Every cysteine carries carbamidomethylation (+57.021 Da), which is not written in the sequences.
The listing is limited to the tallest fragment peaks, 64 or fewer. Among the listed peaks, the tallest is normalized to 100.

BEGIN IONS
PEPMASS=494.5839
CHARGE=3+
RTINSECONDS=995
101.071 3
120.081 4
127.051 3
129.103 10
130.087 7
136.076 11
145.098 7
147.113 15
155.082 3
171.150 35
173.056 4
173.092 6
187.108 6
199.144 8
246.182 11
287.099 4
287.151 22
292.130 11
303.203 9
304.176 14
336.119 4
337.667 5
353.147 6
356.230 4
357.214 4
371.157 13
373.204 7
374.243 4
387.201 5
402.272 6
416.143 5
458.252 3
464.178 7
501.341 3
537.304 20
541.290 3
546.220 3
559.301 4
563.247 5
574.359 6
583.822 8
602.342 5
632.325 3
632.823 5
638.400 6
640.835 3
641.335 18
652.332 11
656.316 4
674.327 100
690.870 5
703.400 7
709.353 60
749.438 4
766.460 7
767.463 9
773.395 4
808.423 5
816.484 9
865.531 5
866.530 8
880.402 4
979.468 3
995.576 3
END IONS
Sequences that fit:
1. FRPGTDVGDYQVK (prob. 0.99)
Mods: none
Error: -0.8 ppm
From protein: Translation initiation factor IF-3 (infC, O68844)
Protein positions: 102-114
Precursor neutral mass: 1480.730 Da
Marked peaks: immonium Q (101.071), immonium F (120.081), y1-H2O (129.103), y1-NH3 (130.087), immonium Y (136.076), y1 (147.113), int(PG) (155.082), int(GD) (173.056), y2 (246.182), b2-NH3 (287.151), int(YQ) (292.130), b2 (304.176), int(GDY) (336.119), b6^2+ (337.667), y3-H2O (356.230), y3-NH3 (357.214), int(PGTD) (371.157), y3 (374.243), b7^2+ (387.201), b4 (458.252), int(GDYQ) (464.178), y4 (537.304), b5-H2O (541.290), b5 (559.301), y5 (652.332), b6-H2O (656.316), b6 (674.327), y6 (709.353), b7 (773.395), y7 (808.423)
Probable second peptide in the scan: VVDGNEVQHVVGVK (3+), giving b2 (199.144), y3 (303.203), y4 (402.272), y5 (501.341), y6 (638.400), y7 (766.460), y8 (865.531)

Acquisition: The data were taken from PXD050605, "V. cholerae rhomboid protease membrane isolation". The sample material stems from Vibrio cholerae O1 biovar El Tor str. N16961. Digestion enzyme: trypsin. Which instrument? Orbitrap Fusion Lumos.